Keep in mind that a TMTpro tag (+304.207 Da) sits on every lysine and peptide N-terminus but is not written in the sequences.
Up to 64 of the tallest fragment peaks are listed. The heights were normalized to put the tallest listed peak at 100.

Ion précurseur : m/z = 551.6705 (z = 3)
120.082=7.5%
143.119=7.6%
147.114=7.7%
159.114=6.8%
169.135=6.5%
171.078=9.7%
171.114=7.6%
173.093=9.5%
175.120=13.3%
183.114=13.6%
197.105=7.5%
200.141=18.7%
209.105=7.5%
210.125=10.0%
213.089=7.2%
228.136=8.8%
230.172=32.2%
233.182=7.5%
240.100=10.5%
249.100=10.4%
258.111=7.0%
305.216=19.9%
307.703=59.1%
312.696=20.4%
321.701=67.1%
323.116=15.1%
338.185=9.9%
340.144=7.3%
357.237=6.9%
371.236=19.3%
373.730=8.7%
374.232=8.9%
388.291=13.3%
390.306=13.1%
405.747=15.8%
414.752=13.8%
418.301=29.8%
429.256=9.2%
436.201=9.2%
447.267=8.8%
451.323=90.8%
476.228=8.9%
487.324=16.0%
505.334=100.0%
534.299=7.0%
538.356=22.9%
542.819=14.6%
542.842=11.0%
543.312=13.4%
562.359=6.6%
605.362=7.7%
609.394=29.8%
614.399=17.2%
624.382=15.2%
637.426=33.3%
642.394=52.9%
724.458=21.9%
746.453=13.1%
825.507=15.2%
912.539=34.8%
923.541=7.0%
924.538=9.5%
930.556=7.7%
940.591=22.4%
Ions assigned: whole tag = 305.216; b3-H2O^2 = 312.696; b3^2 = 321.701; b4^2 = 371.236; a1 = 390.306; b5-H2O^2 = 405.747; b5^2 = 414.752; b1 = 418.301; y1 = 451.323; b2-H2O = 487.324; b2 = 505.334; a3 = 614.399; b3-H2O = 624.382; y3 = 637.426; b3 = 642.394; y4 = 724.458; y5 = 825.507; y6 = 912.539
What it could be:
* ISHVSTSSVK: 0.99
PTMs: only the fixed ones | Chemical formula: C60[13C]14H127N15[15N]4O22 | Precursor mass error: +8.6 ppm | Share of listed intensity explained: 52% | Protein match: Phosphatidylinositol 3,4,5-trisphosphate 5-phosphatase 2 (Inppl1, Q6P549) | Taxon: Mus musculus | Observed mass: 1651.990 Da

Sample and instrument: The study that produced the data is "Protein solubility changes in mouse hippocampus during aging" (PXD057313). Source organism: Mus musculus. Sample conditions: run type: fraction series; material: hippocampus; fraction: 8. Proteolysis was carried out with trypsin. Acquired on Orbitrap Exploris 480 with HCD.